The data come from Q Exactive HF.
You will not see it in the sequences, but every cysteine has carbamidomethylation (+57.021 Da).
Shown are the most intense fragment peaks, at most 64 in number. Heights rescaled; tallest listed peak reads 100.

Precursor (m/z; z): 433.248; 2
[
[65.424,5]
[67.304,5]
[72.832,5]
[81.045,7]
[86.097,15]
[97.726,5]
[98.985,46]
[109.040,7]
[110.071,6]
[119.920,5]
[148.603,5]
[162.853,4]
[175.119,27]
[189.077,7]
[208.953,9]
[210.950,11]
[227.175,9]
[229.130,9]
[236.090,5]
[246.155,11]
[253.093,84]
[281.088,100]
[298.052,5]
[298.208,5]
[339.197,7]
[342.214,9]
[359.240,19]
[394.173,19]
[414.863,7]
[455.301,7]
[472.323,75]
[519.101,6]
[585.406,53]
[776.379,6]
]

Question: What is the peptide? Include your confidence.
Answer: S(ph)LLLLAR
Assignment confidence: 0.99
Competing matches: none in contention

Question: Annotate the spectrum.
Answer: [(175.119, "y1 +R"), (246.155, "y2 +A"), (359.240, "y3 +L"), (472.323, "y4 +L"), (585.406, "y5 +L"), (281.088, "b2 +S(ph)L"), (394.173, "b3 +L"), (229.130, "y2-NH3"), (342.214, "y3-NH3"), (455.301, "y4-NH3"), (253.093, "a2"), (227.175, "int(LL)"), (298.208, "int(LLA)"), (86.097, "immonium L/I")]